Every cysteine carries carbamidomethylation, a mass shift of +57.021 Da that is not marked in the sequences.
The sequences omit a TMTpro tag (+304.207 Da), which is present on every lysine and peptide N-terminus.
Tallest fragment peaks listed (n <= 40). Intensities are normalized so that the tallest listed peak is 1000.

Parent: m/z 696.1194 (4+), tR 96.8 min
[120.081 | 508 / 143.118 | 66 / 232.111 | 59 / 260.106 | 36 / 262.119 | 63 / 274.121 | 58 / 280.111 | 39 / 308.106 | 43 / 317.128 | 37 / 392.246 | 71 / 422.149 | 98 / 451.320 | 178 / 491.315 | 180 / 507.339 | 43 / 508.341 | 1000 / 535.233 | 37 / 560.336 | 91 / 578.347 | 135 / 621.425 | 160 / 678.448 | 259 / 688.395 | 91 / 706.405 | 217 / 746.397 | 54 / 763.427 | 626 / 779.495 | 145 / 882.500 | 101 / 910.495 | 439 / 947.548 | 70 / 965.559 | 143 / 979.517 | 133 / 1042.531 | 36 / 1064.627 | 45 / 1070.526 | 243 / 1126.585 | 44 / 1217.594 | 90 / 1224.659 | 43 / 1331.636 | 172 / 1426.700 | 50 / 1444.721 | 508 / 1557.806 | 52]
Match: SVSQGFCFNILCVGETGLGK - 99%
Mods: only the fixed ones | Intensity explained: 96% | Precursor neutral mass: 2780.448 Da | Residues the ladder does not order: G14-E15
Peak identities: 120.081 = imm. F | 232.111 = int. CV-CO | 260.106 = int. CV | 262.119 = int. FN | 274.121 = int. LC | 280.111 = int. FC-CO | 308.106 = int. FC | 317.128 = int. CVG | 392.246 = b1+ | 422.149 = int. CFN | 451.320 = y1+ | 491.315 = b2+ | 508.341 = y2+ | 535.233 = int. CFNI | 560.336 = b3-H2O+ | 578.347 = b3+ | 621.425 = y3+ | 678.448 = y4+ | 688.395 = b4-H2O+ | 706.405 = b4+ | 746.397 = b5-NH3+ | 763.427 = b5+ | 779.495 = y5+ | 882.500 = a6+ | 910.495 = b6+ | 947.548 = y7-H2O+ | 965.559 = y7+ | 1042.531 = a7+ | 1064.627 = y8+ | 1070.526 = b7+ | 1217.594 = b8+ | 1224.659 = y9+ | 1331.636 = b9+ | 1426.700 = b10-H2O+ | 1444.721 = b10+ | 1557.806 = b11+

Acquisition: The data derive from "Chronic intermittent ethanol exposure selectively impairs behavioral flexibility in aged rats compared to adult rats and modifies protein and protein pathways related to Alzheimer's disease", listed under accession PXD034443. The sample was sourced from Rattus norvegicus. Recorded for this sample: material: hippocampus; time: young adult (8 weeks old at start); tmt mix: ethanol gavage and water gavage rats; fraction: 16. Peptides were produced with trypsin as the protease. Instrument used: Q Exactive HF.